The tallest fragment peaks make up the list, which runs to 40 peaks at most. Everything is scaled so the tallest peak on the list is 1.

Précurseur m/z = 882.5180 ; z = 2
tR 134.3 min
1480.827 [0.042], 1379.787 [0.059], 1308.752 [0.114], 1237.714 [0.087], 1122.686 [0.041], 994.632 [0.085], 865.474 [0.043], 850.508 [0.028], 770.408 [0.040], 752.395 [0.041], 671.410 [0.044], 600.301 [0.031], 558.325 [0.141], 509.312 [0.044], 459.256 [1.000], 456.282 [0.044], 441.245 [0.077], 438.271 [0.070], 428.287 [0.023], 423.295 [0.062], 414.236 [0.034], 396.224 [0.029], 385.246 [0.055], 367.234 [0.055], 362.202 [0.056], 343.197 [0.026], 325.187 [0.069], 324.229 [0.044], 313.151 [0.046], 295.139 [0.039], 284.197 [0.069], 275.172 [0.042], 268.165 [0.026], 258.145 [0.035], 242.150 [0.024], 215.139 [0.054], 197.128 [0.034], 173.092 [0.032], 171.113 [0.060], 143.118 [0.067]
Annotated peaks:
- 459.256: y4
- 558.325: y5
- 1308.752: y12
- 1237.714: y11
- 994.632: y9
- 441.245: y4-H2O
- 438.271: b5-H2O
- 284.197: b3
- 143.118: a2
- 423.295: internal PLLV
- 171.113: b2
- 1379.787: y13
- 362.202: y3
- 367.234: b4-H2O
- 385.246: b4
- 215.139: internal LT
- 313.151: internal PSQ
- 324.229: internal LPL
- 456.282: b5
- 509.312: b6-H2O
- 671.410: y6
- 865.474: b9-H2O
- 1480.827: y14
- 275.172: y2
- 1122.686: y10
- 752.395: b8-H2O
- 770.408: b8
- 295.139: internal PSQ-H2O
- 258.145: y2-NH3
- 197.128: internal VP
- 173.092: internal TA
- 242.150: internal QL
- 428.287: a5
First choice: GLLTAADQLPLLVPSQK (prob. 0.99)
Modified residues: none
Theoretical neutral mass: 1763.0193 Da
Error: +1.2 ppm
Intensity explained: 92%
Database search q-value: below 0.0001
Observed mass: 1763.021 Da
Residues whose order the peaks leave open: G1-L2, L9-L11, Q16-K17

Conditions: Species listed for the study: Leishmania tarentolae and Trypanosoma cruzi cruzi. The protease here was trypsin. Fragmentation by HCD; spectra measured on Q Exactive.